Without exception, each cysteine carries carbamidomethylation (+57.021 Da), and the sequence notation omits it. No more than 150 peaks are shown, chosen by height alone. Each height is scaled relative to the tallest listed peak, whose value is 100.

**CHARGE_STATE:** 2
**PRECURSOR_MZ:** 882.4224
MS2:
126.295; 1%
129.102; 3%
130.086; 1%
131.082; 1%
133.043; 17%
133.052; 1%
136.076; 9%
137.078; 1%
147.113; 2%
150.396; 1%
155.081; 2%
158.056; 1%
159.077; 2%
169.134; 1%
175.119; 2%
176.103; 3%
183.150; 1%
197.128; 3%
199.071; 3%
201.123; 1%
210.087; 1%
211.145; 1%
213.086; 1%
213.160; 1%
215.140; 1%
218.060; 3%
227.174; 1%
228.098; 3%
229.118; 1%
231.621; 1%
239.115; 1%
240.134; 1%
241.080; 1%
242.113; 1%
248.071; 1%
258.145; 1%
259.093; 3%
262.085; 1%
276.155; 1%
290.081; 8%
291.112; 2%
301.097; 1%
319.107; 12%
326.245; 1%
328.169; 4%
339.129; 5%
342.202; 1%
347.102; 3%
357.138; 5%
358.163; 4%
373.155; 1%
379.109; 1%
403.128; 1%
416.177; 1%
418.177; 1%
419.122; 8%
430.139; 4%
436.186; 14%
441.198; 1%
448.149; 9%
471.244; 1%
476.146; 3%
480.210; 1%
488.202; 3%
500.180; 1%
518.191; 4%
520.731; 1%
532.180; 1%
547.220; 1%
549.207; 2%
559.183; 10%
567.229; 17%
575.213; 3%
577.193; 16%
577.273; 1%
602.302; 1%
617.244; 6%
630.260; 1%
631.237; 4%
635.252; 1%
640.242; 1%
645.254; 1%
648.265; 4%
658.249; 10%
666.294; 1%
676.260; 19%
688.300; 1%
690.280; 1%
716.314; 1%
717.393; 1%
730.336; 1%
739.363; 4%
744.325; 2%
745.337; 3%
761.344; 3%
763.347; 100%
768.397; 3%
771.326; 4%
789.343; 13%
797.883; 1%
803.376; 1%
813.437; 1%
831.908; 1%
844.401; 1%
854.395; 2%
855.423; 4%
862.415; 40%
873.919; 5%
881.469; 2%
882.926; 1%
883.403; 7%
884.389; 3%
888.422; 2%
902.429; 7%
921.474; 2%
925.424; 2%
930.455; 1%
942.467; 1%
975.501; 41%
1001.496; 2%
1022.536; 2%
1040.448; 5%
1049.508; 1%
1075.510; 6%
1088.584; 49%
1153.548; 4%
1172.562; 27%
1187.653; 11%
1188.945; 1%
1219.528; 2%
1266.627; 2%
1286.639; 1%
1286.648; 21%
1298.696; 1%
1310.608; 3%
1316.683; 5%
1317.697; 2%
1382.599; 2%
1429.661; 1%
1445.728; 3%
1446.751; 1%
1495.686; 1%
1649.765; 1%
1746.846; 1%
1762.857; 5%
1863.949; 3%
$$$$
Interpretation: TGCEEVIIVPVMCEK (confident)
Chemical formula: C74H126N18O25S3 | Theoretical neutral mass: 1762.8304 Da | Backbone bonds with an ion: 13 of 14 | Organism: Nematostella vectensis
Ion assignments: y1 at 147.113 | y2 at 276.155 | y3 at 436.186 | y4 at 567.229 | y5 at 666.294 | y6 at 763.347 | y7 at 862.415 | y8 at 975.501 | y9 at 1088.584 | y10 at 1187.653 | y12 at 1445.728 | b2 at 159.077 | b3 at 319.107 | b4 at 448.149 | b5 at 577.193 | b6 at 676.260 | b7 at 789.343 | b8 at 902.429 | b9 at 1001.496 | y1-H2O at 129.102 | y1-NH3 at 130.086 | y2-H2O at 258.145 | y3-H2O at 418.177 | y6-H2O at 745.337 | y7-H2O at 844.401 | y11-H2O at 1298.696 | b3-H2O at 301.097 | b4-H2O at 430.139 | b5-H2O at 559.183 | b6-H2O at 658.249 | b7-H2O at 771.326 | a2 at 131.082 | a3 at 291.112 | a6 at 648.265 | int VP-CO at 169.134 | int VP at 197.128 | int EV-CO at 201.123 | int VI at 213.160 | int GC at 218.060 | int II at 227.174 | int EV at 229.118 | int EE-H2O at 241.080 | int EE at 259.093 | int CE-CO at 262.085 | int CE at 290.081 | int VII at 326.245 | int PVM at 328.169 | int EVI at 342.202 | int GCE at 347.102 | int EEV at 358.163 | int CEE at 419.122 | int EEVI at 471.244 | int GCEE at 476.146 | int PVMC at 488.202 | int CEEV at 518.191 | int PVMCE at 617.244 | immonium C(cam) at 133.043

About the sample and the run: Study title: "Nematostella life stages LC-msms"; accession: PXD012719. This one is from Nematostella vectensis. Digested with trypsin. Measurements were performed with Q Exactive as the instrument. Processing: isotope clusters collapsed and converted to charge 1; other peaks left as measured.